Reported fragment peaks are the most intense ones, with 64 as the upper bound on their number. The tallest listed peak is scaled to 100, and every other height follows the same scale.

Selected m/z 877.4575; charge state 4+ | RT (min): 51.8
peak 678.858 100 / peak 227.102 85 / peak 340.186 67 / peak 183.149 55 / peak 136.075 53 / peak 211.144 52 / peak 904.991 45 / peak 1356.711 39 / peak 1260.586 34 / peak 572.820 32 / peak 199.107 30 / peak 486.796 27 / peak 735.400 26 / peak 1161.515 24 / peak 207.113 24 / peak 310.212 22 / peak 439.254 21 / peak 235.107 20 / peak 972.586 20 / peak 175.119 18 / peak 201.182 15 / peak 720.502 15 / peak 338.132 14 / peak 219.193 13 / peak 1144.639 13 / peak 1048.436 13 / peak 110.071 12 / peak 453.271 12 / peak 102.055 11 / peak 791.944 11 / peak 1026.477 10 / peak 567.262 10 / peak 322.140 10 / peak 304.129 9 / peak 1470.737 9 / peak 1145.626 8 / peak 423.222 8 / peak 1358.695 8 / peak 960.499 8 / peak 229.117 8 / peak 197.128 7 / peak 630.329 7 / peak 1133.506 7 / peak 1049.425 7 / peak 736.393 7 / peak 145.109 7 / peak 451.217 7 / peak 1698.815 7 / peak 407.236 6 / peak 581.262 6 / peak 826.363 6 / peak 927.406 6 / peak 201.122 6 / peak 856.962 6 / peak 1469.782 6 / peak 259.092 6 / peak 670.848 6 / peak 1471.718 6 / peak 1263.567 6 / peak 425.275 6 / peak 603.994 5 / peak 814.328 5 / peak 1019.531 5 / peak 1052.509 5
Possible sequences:
* YASIC[Carbamidomethyl]QMHGIVPIVEPEILPDGDHDLK[iTRAQ8plex]R (prob. 0.99)
Mods: carbamidomethylation on C5 and an iTRAQ 8-plex tag on K27 | Chemical formula: C148[13C]7H248N41[15N]O46S2 | Calculated mass: 3505.8005 Da | Matched intensity: 84% | Cleavages seen: 15 of 27 | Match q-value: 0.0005
Matched peaks: 175.119 is y1+, 720.502 is y3+, 972.586 is y5+, 486.796 is y5++, 1144.639 is y7+, 572.820 is y7++, 630.329 is y8++, 1356.711 is y9+, 678.858 is y9++, 1469.782 is y10+, 735.400 is y10++, 791.944 is y11++, 904.991 is y13++, 235.107 is b2+, 322.140 is b3+, 1048.436 is b9+, 1161.515 is b10+, 581.262 is b10++, 1260.586 is b11+, 1470.737 is b13+, 1698.815 is b15+, 960.499 is y14-H2O++, 304.129 is b3-H2O+, 207.113 is a2+, 183.149 is int(PI-CO), 197.128 is int(VP), 199.107 is int(EP-CO), 201.122 is int(SI), 211.144 is int(PI), 227.102 is int(EP), 229.117 is int(VE), 310.212 is int(IVP), 340.186 is int(PEI), 407.236 is int(HGIV), 439.254 is int(PIVE), 453.271 is int(PEIL), 102.055 is E immonium, 110.071 is H immonium, 136.075 is Y immonium

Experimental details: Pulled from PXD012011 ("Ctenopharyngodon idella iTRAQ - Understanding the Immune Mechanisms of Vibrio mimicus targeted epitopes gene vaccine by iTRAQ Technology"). The specimen is from Ctenopharyngodon idella. Grass carp were immunised with a targeted-epitope gene vaccine against Vibrio mimicus and the host proteome was compared with a control using iTRAQ labelling. The samples were the same as those used for RNA sequencing. Proteolysis was carried out with trypsin. Acquisition instrument: Q Exactive.